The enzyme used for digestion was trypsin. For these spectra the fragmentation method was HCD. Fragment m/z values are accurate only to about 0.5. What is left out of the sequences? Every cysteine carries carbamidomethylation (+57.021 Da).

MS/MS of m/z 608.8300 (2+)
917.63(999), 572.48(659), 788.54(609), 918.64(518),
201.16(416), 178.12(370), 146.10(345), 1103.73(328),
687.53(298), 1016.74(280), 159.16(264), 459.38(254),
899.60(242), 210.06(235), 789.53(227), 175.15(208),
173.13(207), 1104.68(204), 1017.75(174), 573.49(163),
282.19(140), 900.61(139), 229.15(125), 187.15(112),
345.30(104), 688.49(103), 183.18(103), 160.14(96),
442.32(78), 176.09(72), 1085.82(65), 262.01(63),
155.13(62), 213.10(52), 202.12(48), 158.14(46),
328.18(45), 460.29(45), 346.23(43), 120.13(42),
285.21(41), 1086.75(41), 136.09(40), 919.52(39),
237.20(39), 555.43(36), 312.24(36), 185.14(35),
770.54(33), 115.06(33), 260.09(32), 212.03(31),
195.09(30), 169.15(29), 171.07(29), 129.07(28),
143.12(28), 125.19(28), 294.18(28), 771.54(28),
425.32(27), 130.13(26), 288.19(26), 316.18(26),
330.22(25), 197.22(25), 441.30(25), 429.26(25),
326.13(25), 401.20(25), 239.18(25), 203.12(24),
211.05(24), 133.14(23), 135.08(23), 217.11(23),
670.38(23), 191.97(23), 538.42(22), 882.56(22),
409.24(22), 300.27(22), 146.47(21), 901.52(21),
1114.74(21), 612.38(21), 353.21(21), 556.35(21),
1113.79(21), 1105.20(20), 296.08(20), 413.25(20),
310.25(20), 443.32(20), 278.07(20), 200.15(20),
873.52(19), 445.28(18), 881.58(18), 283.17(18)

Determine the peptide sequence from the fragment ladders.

The neutral mass of the precursor (m/z 608.8300, 2+) is 1215.645 Da.

Start at 19.018 (water plus a proton) and follow the y series from the C-terminus:
y1 175.15: +156.13 = R
y3 345.30: +170.15 = tentatively A + V, or G + L/I, order unknown
y4 459.38: +114.08 = N
y5 572.48: +113.10 = L/I
y6 687.53: +115.05 = D
y7 788.54: +101.01 = T
y8 917.63: +129.09 = E
y9 1016.74: +99.11 = V
y10 1103.73: +86.99 = S
Subtracting the last y ion from MH+: 112.92 = L/I

b-ion ladder, read starting at the N-terminus, from a single proton (1.007):
b2 201.16: +200.15 = tentatively A + E, or L/I + S, or T + V, order unknown
b3 300.27: +99.11 = V
b4 429.26: +128.99 = E

Sequence with mass gaps: LSVETDLN<gap 170.15>R. L = Leu or Ile.

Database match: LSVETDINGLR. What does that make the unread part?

GL accounts for the 170.15 gap (calc. 170.106).
Calculated mass 1215.646 Da; observed 1215.645 Da.

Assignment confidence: firm, 99%
Matched peaks: y1 = 175.15, y3 = 345.30, y4 = 459.38, y5 = 572.48, y6 = 687.53, y7 = 788.54, y8 = 917.63, y9 = 1016.74, y10 = 1103.73, b2 = 201.16, b3 = 300.27, b4 = 429.26, y4-NH3 = 442.32, y5-NH3 = 555.43, y7-H2O = 770.54, y8-H2O = 899.60, b2-H2O = 183.18, b3-H2O = 282.19, a2 = 173.13, y4-NH3 isotope = 443.32, y4 isotope = 460.29, y5 isotope = 573.49, y6 isotope = 688.49, y7 isotope = 789.53, y8-H2O isotope = 900.61, y8 isotope = 918.64, y9 isotope = 1017.75, y10 isotope = 1104.68